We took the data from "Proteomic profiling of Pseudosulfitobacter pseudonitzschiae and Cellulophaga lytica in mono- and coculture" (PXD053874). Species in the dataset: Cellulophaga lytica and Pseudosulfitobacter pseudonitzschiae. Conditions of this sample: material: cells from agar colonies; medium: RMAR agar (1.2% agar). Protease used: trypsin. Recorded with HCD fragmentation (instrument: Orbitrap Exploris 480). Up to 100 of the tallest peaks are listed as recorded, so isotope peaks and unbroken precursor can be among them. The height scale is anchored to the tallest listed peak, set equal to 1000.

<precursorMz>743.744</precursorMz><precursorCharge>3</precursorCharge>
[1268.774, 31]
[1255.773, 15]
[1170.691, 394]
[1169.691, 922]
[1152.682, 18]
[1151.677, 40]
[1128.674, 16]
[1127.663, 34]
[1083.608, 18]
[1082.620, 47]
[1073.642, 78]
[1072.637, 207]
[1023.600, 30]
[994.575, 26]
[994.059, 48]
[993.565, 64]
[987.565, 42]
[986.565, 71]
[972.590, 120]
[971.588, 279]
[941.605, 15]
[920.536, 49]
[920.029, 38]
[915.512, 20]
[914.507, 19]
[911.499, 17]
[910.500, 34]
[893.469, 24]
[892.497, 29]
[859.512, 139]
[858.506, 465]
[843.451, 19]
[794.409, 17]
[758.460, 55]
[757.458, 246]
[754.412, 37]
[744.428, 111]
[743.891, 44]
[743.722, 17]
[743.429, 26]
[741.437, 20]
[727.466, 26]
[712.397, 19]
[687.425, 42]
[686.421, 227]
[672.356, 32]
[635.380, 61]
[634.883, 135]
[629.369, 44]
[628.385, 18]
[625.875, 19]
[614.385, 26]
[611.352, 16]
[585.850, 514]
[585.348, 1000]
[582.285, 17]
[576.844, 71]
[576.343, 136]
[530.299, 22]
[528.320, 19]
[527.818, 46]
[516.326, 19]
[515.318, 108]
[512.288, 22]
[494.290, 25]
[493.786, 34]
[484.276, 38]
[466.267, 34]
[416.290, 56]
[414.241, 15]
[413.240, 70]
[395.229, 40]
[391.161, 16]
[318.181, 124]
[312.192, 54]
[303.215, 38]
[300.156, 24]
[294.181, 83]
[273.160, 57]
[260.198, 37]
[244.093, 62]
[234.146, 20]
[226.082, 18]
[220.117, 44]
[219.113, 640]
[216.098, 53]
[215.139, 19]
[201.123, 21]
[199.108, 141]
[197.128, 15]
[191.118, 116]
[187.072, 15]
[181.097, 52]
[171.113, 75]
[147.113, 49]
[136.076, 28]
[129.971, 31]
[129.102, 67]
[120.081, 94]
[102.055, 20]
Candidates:
- NEFGEANLVKGETILVPALSK [probable, 90%]
Formula: C100H165N25O32; Matched intensity: 10%; Bonds covered: 10 of 20; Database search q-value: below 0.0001; Organism: Cellulophaga lytica; Precursor neutral mass: 2228.210 Da; Order not shown by the fragments: N1-E2, G4-V9, G11-E12, T13-I14, P17-L19
Matched peaks:
ion	m/z
imm. E	102.055
imm. F	120.081
y1-H2O	129.102
y1	147.113
y4-NH3++	201.123
a2	216.098
b2-H2O	226.082
y2	234.146
b2	244.093
b3	391.161
y5	515.318
y6	614.385
y12++	628.385
y7	727.466
y18++	920.029
y18++ isotope	920.536
y9	941.605
y19++	993.565
y19++ isotope	994.059
y11	1127.663
y11 isotope	1128.674
y12	1255.773
Likely interfering peptide: FAVPTLTAGNVGVLK (2+), giving b2 219.113, y2 260.198, b3 318.181, b6 629.369, y7 686.421, y8 757.458, y9 858.506, y10 971.588, y11 1072.637, y12 1169.691